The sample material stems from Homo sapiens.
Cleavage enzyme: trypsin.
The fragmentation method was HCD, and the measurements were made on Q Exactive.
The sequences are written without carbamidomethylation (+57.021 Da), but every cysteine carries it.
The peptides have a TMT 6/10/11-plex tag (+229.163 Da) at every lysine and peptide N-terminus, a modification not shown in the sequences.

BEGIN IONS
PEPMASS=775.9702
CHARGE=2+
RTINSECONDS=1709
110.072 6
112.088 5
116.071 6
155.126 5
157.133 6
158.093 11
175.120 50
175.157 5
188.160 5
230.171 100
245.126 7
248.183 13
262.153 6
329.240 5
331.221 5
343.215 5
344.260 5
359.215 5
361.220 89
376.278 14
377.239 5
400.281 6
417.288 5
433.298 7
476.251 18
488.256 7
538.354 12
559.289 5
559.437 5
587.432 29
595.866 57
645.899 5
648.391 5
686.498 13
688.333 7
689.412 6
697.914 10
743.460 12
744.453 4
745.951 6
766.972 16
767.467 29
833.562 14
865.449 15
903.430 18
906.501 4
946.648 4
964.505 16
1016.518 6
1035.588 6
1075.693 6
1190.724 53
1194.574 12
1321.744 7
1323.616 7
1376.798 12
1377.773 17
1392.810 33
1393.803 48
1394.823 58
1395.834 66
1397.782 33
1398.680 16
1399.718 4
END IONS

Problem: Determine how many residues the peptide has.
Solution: Number of residues: 9.

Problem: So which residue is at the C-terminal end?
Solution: R (arginine).

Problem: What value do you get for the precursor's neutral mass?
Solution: 1549.926 Da, found by subtracting 1.00728 from the m/z and multiplying the difference by 2.

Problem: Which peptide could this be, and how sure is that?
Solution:
- KVFIEDVSR (99%)

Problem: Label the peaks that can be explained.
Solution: imm R-NH3 = 112.088 | y(1)-NH3 = 158.093 | y(1) = 175.120 | intact tag = 230.171 | y(2)-NH3 = 245.126 | y(2) = 262.153 | y(3)-H2O = 343.215 | y(3) = 361.220 | y(4) = 476.251 | b(5)²⁺ = 538.354 | a(1) = 559.437 | b(1) = 587.432 | b(6)²⁺ = 595.866 | b(2) = 686.498 | precursor-H2O²⁺ = 766.972 | precursor-NH3²⁺ = 767.467 | b(3) = 833.562 | y(7) = 865.449 | b(4) = 946.648 | y(8) = 964.505 | b(5) = 1075.693 | b(6) = 1190.724 | b(8) = 1376.798

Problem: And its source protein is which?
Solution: Argininosuccinate synthase (ASS1, P00966), residues 58 to 66.

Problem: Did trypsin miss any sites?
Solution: Yes, 1; the enzyme did not cut after K1.